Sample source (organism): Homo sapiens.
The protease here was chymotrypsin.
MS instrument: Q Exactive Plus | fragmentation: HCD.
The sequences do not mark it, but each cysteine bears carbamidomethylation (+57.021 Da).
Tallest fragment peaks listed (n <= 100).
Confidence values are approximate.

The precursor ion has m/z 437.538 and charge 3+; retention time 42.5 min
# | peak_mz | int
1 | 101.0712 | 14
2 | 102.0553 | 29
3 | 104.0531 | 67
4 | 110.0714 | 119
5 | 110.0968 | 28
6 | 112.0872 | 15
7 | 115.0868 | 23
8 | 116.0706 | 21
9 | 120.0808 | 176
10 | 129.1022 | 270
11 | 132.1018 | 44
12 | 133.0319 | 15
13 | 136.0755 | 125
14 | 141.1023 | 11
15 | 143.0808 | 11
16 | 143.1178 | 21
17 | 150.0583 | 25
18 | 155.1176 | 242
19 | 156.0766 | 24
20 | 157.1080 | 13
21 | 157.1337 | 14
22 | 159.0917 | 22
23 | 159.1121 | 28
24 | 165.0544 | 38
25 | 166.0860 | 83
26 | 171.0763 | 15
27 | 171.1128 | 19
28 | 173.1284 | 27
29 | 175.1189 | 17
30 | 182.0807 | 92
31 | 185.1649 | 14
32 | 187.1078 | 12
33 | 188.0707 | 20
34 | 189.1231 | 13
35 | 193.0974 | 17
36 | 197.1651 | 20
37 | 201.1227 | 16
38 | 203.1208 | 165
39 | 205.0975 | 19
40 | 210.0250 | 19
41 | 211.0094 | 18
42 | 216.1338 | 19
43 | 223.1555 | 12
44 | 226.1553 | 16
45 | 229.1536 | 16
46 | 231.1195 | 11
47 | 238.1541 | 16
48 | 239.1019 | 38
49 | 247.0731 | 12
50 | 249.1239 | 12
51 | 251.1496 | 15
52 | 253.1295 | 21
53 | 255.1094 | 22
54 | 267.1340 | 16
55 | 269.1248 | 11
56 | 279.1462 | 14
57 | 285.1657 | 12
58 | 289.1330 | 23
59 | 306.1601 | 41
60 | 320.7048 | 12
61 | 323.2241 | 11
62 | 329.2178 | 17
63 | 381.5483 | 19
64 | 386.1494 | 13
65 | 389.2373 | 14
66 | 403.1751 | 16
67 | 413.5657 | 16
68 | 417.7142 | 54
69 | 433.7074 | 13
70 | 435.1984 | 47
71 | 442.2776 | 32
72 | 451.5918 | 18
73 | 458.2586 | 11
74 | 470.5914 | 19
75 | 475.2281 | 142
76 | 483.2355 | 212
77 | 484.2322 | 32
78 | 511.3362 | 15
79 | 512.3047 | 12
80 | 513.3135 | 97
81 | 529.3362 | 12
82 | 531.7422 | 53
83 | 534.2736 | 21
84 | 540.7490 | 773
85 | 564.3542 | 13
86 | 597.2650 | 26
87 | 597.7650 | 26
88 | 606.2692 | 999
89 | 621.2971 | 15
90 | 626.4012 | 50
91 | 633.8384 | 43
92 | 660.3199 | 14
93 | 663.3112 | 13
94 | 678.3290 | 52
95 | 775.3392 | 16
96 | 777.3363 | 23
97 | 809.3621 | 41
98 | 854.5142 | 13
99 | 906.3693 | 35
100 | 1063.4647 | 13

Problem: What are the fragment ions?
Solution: {"y10++": 606.2692, "y9++": 540.7490, "y8++": 483.2355, "a2": 203.1208, "immonium M": 104.0531, "y9-H2O++": 531.7422, "y6": 678.3290, "y3": 435.1984, "y2": 306.1601, "y7": 809.3621, "b4-H2O": 484.2322, "immonium E": 102.0553, "internal SV-CO": 159.1121, "y10-NH3++": 597.7650, "y10-H2O++": 597.2650, "y1": 150.0583, "y2-NH3": 289.1330, "b7": 777.3363, "y4": 534.2736, "internal MDR": 403.1751, "immonium R-NH3": 112.0872, "y5": 621.2971, "y6-H2O": 660.3199, "y9-NH3": 1063.4647, "internal MD": 247.0731, "internal SV": 187.1078, "b2": 231.1195}

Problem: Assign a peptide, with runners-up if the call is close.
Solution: VMDRMGSVERM - 99%

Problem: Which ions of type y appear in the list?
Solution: y1, y2, y3, y4, y5, y6, y7, y8, y9 and y10.

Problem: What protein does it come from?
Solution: Heterogeneous nuclear ribonucleoprotein M (HNRNPM, P52272), residues 440 to 450.

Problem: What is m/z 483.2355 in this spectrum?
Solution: The peak at m/z 483.2355 belongs to y8++, i.e. the last 8 residues (RMGSVERM), charge 2+.

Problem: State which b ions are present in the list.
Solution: b2 and b7.